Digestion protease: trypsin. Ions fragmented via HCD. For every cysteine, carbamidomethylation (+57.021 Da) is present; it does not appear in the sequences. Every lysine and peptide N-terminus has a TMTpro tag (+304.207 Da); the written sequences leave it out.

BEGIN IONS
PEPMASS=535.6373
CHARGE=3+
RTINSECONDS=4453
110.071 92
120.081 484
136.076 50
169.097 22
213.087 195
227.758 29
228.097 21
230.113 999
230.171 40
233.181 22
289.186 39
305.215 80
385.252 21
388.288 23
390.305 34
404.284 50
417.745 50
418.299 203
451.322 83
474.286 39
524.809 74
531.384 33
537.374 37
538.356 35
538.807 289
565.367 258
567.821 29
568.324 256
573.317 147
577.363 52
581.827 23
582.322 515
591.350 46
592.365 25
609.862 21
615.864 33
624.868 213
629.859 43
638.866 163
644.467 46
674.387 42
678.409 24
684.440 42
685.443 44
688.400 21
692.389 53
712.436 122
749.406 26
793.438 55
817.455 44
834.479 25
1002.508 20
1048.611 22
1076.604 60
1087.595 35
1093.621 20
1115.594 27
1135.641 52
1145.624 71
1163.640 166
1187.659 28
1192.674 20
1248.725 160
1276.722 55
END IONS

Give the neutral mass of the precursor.
1603.890 Da, calculated as (m/z − 1.00728) × 3.

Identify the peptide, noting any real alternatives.
RFPELESLVPN (confidence 0.99)

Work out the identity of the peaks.
120.081 imm F
213.087 y_2-17
230.113 y_2
305.215 tag ion
417.745 b_4^2+
474.286 b_5^2+
538.807 b_6^2+
573.317 b_7-18^2+
582.322 b_7^2+
629.859 b_8-18^2+
638.866 b_8^2+
688.400 b_9^2+
817.455 b_4-17
834.479 b_4
1048.611 a_6
1076.604 b_6
1135.641 a_7
1145.624 b_7-18
1163.640 b_7
1248.725 a_8
1276.722 b_8

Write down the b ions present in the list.
b4, b5, b6, b7, b8 and b9.

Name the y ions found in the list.
y2.

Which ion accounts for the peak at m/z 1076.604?
The identity of the m/z 1076.604 peak is b_6: the first 6 residues (RFPELE), charge 1+.

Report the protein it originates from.
U4/U6 small nuclear ribonucleoprotein Prp31 (PRPF31, Q8WWY3), residues 121 to 131.